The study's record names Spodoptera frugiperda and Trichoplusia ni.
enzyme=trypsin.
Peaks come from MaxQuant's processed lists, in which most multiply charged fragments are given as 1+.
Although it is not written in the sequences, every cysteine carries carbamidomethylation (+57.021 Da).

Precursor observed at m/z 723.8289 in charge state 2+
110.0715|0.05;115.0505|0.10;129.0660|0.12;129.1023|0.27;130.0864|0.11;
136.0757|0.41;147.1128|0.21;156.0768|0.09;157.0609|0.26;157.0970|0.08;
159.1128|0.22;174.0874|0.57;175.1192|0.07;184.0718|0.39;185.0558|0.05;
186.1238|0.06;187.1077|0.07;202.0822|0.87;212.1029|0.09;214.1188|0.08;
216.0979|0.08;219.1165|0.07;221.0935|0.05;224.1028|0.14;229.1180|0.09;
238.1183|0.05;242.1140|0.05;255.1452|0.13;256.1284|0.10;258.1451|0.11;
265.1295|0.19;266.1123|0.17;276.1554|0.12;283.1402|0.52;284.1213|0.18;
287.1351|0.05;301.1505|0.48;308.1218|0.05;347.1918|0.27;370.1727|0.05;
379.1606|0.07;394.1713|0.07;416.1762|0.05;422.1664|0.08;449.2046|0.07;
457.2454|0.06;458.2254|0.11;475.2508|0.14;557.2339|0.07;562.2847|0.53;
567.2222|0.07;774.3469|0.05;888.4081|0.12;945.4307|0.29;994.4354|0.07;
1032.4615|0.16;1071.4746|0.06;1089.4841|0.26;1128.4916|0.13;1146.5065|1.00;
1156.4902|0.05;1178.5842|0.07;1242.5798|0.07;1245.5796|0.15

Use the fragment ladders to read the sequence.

The precursor has m/z 723.8289 and charge 2+, which gives a neutral mass of 1445.643 Da.

Series: y; read from: C-terminus; start: water plus a proton (19.018):
y1 147.1128: +128.0950 = K
y2 276.1554: +129.0426 = E
y3 347.1918: +71.0364 = A
y4 475.2508: +128.0590 = Q
y5 562.2847: +87.0339 = S
y7 888.4081: +326.1234 = a mass that would fit Y + Y
y8 945.4307: +57.0226 = G
y9 1032.4615: +87.0308 = S
y10 1089.4841: +57.0226 = G
y11 1146.5065: +57.0224 = G
y12 1245.5796: +99.0731 = V
From the final y ion to the whole peptide (MH+): 201.07 = perhaps N + S (order unknown)

b series, N-terminal end first, starting from the mass of a proton (1.007):
b2 202.0822: +201.0749 = perhaps N + S (order unknown)
b3 301.1505: +99.0683 = V

Sequence with mass gaps: [201.0749]VGGSG[326.1234]SQAEK.

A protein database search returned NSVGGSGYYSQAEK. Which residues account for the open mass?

201.0749 Da is NS, whose residues add up to 201.075.
326.1234 Da is YY, whose residues add up to 326.127.
The peptide's calculated mass is 1445.642 Da.

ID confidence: firm, 99%
Ions assigned: 115.0505 -> internal GG; 129.1023 -> y1-18; 130.0864 -> y1-17; 136.0757 -> immonium Y; 147.1128 -> y1; 157.0970 -> internal VG; 159.1128 -> internal SV-28; 174.0874 -> a2; 184.0718 -> b2-18; 185.0558 -> b2-17; 187.1077 -> internal SV; 202.0822 -> b2; 214.1188 -> internal VGG; 216.0979 -> internal SQ; 221.0935 -> internal GY; 258.1451 -> y2-18; 276.1554 -> y2; 283.1402 -> b3-18; 284.1213 -> b3-17; 287.1351 -> internal SQA; 301.1505 -> b3; 308.1218 -> internal SGY; 347.1918 -> y3; 379.1606 -> internal YSQ; 416.1762 -> internal SQAE; 457.2454 -> y4-18; 458.2254 -> y4-17; 475.2508 -> y4; 562.2847 -> y5; 888.4081 -> y7; 945.4307 -> y8; 1032.4615 -> y9; 1071.4746 -> y10-18; 1089.4841 -> y10; 1128.4916 -> y11-18; 1146.5065 -> y11; 1245.5796 -> y12